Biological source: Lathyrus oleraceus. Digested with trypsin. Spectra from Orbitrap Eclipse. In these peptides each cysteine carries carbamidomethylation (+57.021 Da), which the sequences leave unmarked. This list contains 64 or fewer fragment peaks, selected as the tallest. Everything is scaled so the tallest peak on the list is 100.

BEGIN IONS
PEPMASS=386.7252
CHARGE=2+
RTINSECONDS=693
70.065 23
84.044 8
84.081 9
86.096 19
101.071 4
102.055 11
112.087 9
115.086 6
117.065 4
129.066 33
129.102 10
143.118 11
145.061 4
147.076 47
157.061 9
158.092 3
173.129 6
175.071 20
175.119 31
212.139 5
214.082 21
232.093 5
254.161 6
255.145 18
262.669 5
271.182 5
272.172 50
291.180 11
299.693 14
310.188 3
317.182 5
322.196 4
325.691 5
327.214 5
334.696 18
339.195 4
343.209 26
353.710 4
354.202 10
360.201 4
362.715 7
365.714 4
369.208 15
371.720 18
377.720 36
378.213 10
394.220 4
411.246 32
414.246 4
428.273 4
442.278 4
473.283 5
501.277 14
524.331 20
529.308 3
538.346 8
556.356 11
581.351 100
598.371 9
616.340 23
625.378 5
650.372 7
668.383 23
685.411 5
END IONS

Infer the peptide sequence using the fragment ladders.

Since the precursor at m/z 386.7252 has charge 2+, its neutral mass is 771.436 Da.

Reading the y ions from the C-terminus, with water plus a proton (19.018) as the start:
y1 175.119: +156.101 = R
y2 272.172: +97.053 = P
y3 428.273: +156.101 = R
y 685.411: +257.138 = perhaps E + K, or R + T (order unknown)
Last y ion to whole peptide (MH+): 87.03 = S

b series, reading in from the N-terminus, initial value a proton (1.007):
b2 175.071: +174.064 = a mass that would fit S + S
b3 232.093: +57.022 = G
b5 501.277: +269.184 = perhaps L/I + R (order unknown)
Last b ion to whole peptide (MH+, less water): 253.16 = perhaps P + R (order unknown)

The complement of y 685.411 lies 87.03 from b 175.071: S
The complement of y 428.273 lies 113.08 from b 232.093: L/I

The matched sequence, SSGLRPR, has a theoretical mass of 771.435 Da. The mass differences alone cannot distinguish L from I.

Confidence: almost certain, 99%
Explained peaks:
| m/z | ion |
|---|---|
| 581.351 | y5-NH3+ |
| 272.172 | y2+ |
| 147.076 | a2+ |
| 377.720 | prec-H2O++ |
| 411.246 | y3-NH3+ |
| 175.119 | y1+ |
| 343.209 | y6++ |
| 668.383 | y6-NH3+ |
| 70.065 | imm(P) |
| 214.082 | b3-H2O+ |
| 524.331 | y4-NH3+ |
| 175.071 | b2+ |
| 86.096 | imm(L/I) |
| 255.145 | y2-NH3+ |
| 334.696 | y6-NH3++ |
| 501.277 | b5+ |
| 299.693 | y5++ |
| 291.180 | y5-NH3++ |
| 378.213 | prec-NH3++ |
| 112.087 | imm(R-NH3) |
| 157.061 | b2-H2O+ |
| 254.161 | y2-H2O+ |
| 232.093 | b3+ |
| 473.283 | a5+ |
| 327.214 | int GLR |
| 271.182 | y4++ |
| 262.669 | y4-NH3++ |
| 685.411 | y6+ |
| 117.065 | int SG-CO |
| 145.061 | int SG |
| 428.273 | y3+ |
| 414.246 | int SGLR |
| 158.092 | y1-NH3+ |